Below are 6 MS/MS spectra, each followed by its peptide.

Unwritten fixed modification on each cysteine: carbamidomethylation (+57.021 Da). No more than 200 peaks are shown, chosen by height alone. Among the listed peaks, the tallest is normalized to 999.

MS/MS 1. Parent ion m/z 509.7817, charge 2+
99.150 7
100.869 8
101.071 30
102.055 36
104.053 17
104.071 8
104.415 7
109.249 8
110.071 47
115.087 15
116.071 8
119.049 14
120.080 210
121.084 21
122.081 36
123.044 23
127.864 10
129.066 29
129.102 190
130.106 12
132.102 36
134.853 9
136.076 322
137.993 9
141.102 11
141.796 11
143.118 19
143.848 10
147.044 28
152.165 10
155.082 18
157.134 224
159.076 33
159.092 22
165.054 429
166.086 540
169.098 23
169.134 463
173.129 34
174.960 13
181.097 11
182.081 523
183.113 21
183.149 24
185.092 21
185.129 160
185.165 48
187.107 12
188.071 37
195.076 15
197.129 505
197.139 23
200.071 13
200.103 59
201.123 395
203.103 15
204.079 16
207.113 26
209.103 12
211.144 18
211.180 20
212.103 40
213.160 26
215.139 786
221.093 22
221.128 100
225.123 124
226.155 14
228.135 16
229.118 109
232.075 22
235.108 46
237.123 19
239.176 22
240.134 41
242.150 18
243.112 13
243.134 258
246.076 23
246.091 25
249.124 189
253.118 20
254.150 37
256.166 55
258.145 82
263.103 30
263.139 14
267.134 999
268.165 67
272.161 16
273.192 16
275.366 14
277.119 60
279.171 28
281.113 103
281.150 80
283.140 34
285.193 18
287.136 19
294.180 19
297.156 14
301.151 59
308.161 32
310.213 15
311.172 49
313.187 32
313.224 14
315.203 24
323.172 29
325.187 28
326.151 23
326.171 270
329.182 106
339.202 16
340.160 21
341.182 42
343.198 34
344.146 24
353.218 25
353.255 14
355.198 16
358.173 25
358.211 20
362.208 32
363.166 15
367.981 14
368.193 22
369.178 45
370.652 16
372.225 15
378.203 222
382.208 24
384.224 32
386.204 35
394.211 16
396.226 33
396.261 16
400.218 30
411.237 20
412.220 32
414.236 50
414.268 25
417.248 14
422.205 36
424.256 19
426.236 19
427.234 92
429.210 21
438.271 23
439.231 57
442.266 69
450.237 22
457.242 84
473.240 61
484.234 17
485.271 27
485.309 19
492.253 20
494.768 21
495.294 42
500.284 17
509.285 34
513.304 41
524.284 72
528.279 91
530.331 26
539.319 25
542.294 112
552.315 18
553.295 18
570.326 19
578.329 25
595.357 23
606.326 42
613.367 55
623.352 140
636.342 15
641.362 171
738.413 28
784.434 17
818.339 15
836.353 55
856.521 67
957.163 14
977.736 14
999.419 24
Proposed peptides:
1. AIAQTGVPVY (prob. 0.99)
Chemical formula: C47H75N11O14
Precursor mass error: -0.6 ppm
Protein match: Adenosylhomocysteinase (ahcy-1, P27604)
Species: Caenorhabditis elegans
Explained peaks: 182.081 (y1+), 281.150 (y2+), 378.203 (y3+), 185.129 (b2+), 256.166 (b3+), 384.224 (b4+), 485.271 (b5+), 542.294 (b6+), 641.362 (b7+), 738.413 (b8+), 263.139 (y2-H2O+), 524.284 (b6-H2O+), 623.352 (b7-H2O+), 157.134 (a2+), 613.367 (a7+), 240.134 (TGV-H2O internal), 254.150 (GVP internal), 258.145 (TGV internal), 283.140 (AQT-H2O internal), 287.136 (QTG internal), 301.151 (AQT internal), 313.187 (IAQ internal), 353.218 (GVPV internal), 355.198 (TGVP internal), 358.173 (AQTG internal), 386.204 (QTGV internal), 414.236 (IAQT internal), 101.071 (immonium Q), 136.076 (immonium Y)

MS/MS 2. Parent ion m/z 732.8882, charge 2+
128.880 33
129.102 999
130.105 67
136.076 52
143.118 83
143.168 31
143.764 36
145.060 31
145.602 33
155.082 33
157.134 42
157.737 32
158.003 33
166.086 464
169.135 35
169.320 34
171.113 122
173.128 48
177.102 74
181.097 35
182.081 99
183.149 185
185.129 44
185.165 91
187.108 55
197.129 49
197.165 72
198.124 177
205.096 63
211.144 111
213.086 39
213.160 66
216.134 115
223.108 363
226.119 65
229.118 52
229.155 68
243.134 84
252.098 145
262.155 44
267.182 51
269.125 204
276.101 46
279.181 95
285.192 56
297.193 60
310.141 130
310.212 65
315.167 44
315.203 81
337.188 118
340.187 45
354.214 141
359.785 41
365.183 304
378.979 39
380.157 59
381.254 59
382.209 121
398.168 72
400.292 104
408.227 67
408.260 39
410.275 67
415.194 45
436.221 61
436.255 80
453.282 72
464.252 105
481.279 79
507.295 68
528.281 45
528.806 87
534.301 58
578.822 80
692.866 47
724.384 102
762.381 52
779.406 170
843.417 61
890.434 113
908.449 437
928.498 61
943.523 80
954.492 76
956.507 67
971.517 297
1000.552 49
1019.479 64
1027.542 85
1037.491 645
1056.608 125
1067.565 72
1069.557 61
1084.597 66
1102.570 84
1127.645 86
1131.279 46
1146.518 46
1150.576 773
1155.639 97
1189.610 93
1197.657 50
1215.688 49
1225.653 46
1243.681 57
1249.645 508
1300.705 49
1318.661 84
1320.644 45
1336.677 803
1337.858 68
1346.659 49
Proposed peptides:
1. KSVIEEREIASGF (prob. 0.99)
Chemical formula: C64H105N17O22
Precursor mass error: -0.1 ppm
Protein match: U1 small nuclear ribonucleoprotein 70 kDa (rnp-7, Q09584)
Species: Caenorhabditis elegans
Explained peaks: 166.086 (y1+), 223.108 (y2+), 310.141 (y3+), 779.406 (y7+), 908.449 (y8+), 1037.491 (y9+), 1150.576 (y10+), 1249.645 (y11+), 1336.677 (y12+), 216.134 (b2+), 315.203 (b3+), 971.517 (b8+), 1084.597 (b9+), 1155.639 (b10+), 205.096 (y2-H2O+), 762.381 (y7-NH3+), 890.434 (y8-H2O+), 1019.479 (y9-H2O+), 1318.661 (y12-H2O+), 198.124 (b2-H2O+), 297.193 (b3-H2O+), 410.275 (b4-H2O+), 954.492 (b8-NH3+), 1067.565 (b9-NH3+), 1225.653 (b11-NH3+), 943.523 (a8+), 1056.608 (a9+), 1127.645 (a10+), 145.060 (SG internal), 157.134 (IA-CO internal), 185.129 (IA internal), 185.165 (VI-CO internal), 187.108 (SV internal), 213.160 (VI internal), 243.134 (IE internal), 415.194 (EER internal), 528.281 (IEER internal)

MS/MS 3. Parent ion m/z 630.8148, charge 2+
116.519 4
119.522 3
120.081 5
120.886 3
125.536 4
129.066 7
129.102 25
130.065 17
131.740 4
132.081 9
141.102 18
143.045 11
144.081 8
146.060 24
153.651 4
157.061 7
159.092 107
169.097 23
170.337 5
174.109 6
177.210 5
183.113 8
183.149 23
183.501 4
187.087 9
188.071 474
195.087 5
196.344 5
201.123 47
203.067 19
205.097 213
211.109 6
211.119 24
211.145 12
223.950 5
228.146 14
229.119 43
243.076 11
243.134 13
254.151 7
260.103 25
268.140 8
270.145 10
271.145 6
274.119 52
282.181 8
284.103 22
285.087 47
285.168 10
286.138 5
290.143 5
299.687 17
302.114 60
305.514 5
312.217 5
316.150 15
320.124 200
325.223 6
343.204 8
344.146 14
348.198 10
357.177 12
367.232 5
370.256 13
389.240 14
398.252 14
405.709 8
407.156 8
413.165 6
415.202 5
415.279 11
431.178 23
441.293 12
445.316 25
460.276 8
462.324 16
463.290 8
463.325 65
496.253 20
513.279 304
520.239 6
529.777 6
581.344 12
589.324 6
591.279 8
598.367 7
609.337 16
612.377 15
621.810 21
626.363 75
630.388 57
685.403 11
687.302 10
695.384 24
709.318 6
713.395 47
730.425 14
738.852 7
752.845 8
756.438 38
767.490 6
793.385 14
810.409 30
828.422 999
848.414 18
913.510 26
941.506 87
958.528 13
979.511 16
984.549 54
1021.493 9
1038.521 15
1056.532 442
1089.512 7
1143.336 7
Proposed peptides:
1. ARGIDISDIDW (prob. 0.99)
Chemical formula: C55H85N15O19
Precursor mass error: +0.3 ppm
Explained peaks: 205.097 (y1+), 320.124 (y2+), 228.146 (b2+), 285.168 (b3+), 398.252 (b4+), 513.279 (b5+), 626.363 (b6+), 713.395 (b7+), 828.422 (b8+), 941.506 (b9+), 1056.532 (b10+), 187.087 (y1-H2O+), 302.114 (y2-H2O+), 415.202 (y3-H2O+), 211.119 (b2-NH3+), 268.140 (b3-NH3+), 496.253 (b5-NH3+), 609.337 (b6-NH3+), 695.384 (b7-H2O+), 348.198 (b7-H2O++), 810.409 (b8-H2O+), 405.709 (b8-H2O++), 1038.521 (b10-H2O+), 370.256 (a4+), 598.367 (a6+), 685.403 (a7+), 913.510 (a9+), 621.810 (parent-H2O++), 183.113 (IS-H2O internal), 201.123 (IS internal), 203.067 (SD internal), 229.119 (ID internal), 286.138 (GID internal), 316.150 (DIS internal), 344.146 (DID internal), 431.178 (DISD internal), 159.092 (immonium W)

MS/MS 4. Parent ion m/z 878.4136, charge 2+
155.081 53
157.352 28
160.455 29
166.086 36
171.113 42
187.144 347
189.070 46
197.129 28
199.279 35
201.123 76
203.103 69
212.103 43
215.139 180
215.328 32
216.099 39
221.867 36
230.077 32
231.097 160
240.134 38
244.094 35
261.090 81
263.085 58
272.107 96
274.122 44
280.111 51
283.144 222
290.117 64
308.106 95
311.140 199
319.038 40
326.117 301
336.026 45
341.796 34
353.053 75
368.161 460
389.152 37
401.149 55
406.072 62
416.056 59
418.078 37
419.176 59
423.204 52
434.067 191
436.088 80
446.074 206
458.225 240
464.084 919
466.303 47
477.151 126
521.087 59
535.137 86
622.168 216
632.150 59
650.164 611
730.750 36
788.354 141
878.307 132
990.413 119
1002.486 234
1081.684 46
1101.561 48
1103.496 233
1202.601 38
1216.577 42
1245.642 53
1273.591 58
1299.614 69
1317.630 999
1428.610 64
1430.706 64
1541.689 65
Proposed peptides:
1. TIISDNRSDVTDICF (prob. 0.99)
Chemical formula: C73H118N20O28S
Precursor mass error: -1.1 ppm
Protein match: Nucleoporin SEH1 (npp-18, O45933)
Species: Caenorhabditis elegans
Explained peaks: 166.086 (y1+), 326.117 (y2+), 1428.610 (y12+), 1541.689 (y13+), 215.139 (b2+), 1002.486 (b9+), 1101.561 (b10+), 1202.601 (b11+), 1317.630 (b12+), 1430.706 (b13+), 308.106 (y2-H2O+), 197.129 (b2-H2O+), 1299.614 (b12-H2O+), 187.144 (a2+), 389.152 (DIC internal)

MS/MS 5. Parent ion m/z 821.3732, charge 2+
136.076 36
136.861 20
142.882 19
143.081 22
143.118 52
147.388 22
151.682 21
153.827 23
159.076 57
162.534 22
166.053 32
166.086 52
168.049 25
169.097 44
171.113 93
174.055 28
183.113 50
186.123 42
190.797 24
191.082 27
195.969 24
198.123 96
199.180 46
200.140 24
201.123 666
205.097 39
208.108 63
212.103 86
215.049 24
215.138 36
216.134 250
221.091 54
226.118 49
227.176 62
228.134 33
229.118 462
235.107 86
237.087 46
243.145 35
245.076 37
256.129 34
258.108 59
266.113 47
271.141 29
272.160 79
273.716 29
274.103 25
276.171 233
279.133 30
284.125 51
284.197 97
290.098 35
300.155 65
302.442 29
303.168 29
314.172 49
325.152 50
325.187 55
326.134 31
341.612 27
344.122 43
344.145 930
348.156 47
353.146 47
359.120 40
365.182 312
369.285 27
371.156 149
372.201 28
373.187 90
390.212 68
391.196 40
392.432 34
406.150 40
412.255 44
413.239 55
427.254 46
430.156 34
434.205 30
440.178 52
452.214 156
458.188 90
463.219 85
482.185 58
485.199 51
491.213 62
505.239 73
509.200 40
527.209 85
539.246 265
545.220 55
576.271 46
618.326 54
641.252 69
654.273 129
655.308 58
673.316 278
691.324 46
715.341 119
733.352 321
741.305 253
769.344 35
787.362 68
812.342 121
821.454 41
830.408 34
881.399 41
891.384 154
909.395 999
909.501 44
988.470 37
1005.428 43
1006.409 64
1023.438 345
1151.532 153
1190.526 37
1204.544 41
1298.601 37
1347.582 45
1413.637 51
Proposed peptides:
1. DLDFKNPASDSSKW(+31.99) (prob. 0.90)
Chemical formula: C71H104N18O27
Precursor mass error: +0.0 ppm
Protein match: Enolase (enol-1, Q27527)
Species: Caenorhabditis elegans
Explained peaks: 237.087 (y1+), 365.182 (y2+), 452.214 (y3+), 539.246 (y4+), 654.273 (y5+), 741.305 (y6+), 812.342 (y7+), 909.395 (y8+), 1023.438 (y9+), 1151.532 (y10+), 576.271 (y10++), 1298.601 (y11+), 1413.637 (y12+), 229.118 (b2+), 344.145 (b3+), 491.213 (b4+), 733.352 (b6+), 830.408 (b7+), 988.470 (b9+), 1190.526 (b11+), 348.156 (y2-NH3+), 434.205 (y3-H2O+), 891.384 (y8-H2O+), 1005.428 (y9-H2O+), 1006.409 (y9-NH3+), 326.134 (b3-H2O+), 715.341 (b6-H2O+), 201.123 (a2+), 463.219 (a4+), 159.076 (AS internal), 169.097 (PA internal), 198.123 (SK-H2O internal), 212.103 (NP internal), 216.134 (SK internal), 243.145 (KN internal), 256.129 (PAS internal), 274.103 (ASD internal), 276.171 (FK internal), 290.098 (SDS internal), 303.168 (SSK internal), 371.156 (PASD internal), 390.212 (FKN internal), 391.196 (DFK internal), 458.188 (PASDS internal), 505.239 (DFKN internal), 545.220 (PASDSS internal)

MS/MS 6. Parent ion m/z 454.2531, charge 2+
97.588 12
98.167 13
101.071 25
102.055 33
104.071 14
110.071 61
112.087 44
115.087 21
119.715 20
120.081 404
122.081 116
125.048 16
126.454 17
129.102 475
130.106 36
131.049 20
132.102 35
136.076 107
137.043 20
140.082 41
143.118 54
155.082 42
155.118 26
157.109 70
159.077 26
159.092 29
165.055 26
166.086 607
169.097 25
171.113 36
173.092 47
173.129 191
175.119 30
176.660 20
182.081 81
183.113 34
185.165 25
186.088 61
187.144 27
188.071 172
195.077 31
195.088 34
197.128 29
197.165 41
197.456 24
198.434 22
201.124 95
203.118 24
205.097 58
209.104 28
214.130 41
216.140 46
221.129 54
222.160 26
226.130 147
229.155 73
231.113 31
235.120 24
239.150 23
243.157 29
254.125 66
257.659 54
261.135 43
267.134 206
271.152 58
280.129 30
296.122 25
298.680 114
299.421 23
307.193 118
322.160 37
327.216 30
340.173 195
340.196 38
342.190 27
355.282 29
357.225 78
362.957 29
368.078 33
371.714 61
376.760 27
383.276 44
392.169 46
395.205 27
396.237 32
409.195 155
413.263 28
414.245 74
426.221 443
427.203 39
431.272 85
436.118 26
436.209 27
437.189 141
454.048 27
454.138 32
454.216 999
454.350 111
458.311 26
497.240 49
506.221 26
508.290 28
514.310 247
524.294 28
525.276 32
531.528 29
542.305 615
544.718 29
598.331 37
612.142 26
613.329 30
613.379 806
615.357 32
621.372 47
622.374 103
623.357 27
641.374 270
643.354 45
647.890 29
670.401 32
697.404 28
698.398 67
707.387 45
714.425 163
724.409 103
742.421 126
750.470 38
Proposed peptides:
1. SIRGQVTF (prob. 0.99)
Chemical formula: C40H66N12O12
Precursor mass error: -0.7 ppm
Protein match: Vitellogenin-6 (vit-6, P18948)
Species: Caenorhabditis elegans
Explained peaks: 166.086 (y1+), 267.134 (y2+), 707.387 (y6+), 201.124 (b2+), 357.225 (b3+), 414.245 (b4+), 542.305 (b5+), 641.374 (b6+), 742.421 (b7+), 371.714 (b7++), 183.113 (b2-H2O+), 340.196 (b3-NH3+), 396.237 (b4-H2O+), 524.294 (b5-H2O+), 525.276 (b5-NH3+), 623.357 (b6-H2O+), 724.409 (b7-H2O+), 173.129 (a2+), 514.310 (a5+), 613.379 (a6+), 714.425 (a7+), 327.216 (IRG internal), 342.190 (RGQ internal), 101.071 (immonium Q), 112.087 (immonium R-NH3), 120.081 (immonium F)

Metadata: The sample comes from Caenorhabditis elegans. The peptides come from proteins digested with chymotrypsin.